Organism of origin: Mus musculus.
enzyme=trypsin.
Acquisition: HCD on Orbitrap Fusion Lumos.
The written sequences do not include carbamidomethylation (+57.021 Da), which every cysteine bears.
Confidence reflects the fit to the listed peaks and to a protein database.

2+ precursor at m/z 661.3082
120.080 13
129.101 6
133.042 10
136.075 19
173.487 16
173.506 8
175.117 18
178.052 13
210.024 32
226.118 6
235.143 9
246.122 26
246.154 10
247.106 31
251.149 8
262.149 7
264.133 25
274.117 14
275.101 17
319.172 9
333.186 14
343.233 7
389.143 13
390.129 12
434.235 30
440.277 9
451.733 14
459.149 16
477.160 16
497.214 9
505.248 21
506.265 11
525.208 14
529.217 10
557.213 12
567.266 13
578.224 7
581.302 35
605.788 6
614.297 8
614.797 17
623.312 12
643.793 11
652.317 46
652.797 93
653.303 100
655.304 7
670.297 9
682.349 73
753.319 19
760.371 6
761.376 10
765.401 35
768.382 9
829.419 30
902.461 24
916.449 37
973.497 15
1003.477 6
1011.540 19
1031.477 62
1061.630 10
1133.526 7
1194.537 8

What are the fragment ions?
imm. F 120.080, imm. C(cam) 133.042, y1 175.117, y3 319.172, y7^2 451.733, y4 505.248, a5 529.217, b5 557.213, y9^2 567.266, y5 652.317, precursor-NH3^2 652.797, precursor-NH3^2 iso1 653.303, b6 670.297, y6 765.401, y7 902.461, y8 973.497, y9 1133.526

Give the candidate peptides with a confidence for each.
- STCAHLFWSGR | 99%

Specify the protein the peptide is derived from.
Vacuolar protein sorting-associated protein 35 (Vps35, Q9EQH3), residues 671 to 681.